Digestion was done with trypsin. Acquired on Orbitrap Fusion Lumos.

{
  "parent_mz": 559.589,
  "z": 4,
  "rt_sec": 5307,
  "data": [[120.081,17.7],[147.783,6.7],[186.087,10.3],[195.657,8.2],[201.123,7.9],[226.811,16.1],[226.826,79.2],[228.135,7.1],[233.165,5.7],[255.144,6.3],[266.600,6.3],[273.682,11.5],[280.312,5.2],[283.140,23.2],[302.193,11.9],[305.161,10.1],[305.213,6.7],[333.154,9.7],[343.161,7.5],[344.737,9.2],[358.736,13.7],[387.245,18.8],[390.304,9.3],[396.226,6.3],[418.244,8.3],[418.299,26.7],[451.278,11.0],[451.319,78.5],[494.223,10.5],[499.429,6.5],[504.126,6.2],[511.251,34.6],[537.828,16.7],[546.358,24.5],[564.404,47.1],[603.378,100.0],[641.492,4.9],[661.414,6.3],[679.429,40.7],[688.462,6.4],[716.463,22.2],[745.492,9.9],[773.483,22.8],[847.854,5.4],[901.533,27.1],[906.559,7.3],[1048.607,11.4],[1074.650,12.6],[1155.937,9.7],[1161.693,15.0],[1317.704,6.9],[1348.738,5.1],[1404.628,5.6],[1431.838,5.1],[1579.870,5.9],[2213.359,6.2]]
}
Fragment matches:
mz,ion
451.319,y1
564.404,y2
679.429,y3
906.559,y5
1074.650,y7
537.828,y7^2
418.299,b1
546.358,b2
603.378,b3
716.463,b4
773.483,b5
1048.607,b8
1161.693,b9
661.414,y3-18
390.304,a1
745.492,a5
186.087,internal-QG
228.135,internal-NL
283.140,internal-PAN
333.154,internal-GAGF
343.161,internal-NLD
396.226,internal-IPAN
511.251,internal-PANLD
120.081,immonium F
305.213,intact tag
First choice: (+304.21)-IQGIGAGFIPANLDLK(+304.21) (near certain)
PTMs: a TMTpro tag on the N-terminus and a TMTpro tag on K16
Formula: C91[13C]14H173N21[15N]4O27
Monoisotopic mass: 2234.3284 Da
Intensity explained: 62%
Bond coverage: 11 of 15
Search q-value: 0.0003
Measured neutral mass: 2234.327 Da
Residues the ladder does not order: A6-F8, P10-A11, N12-L13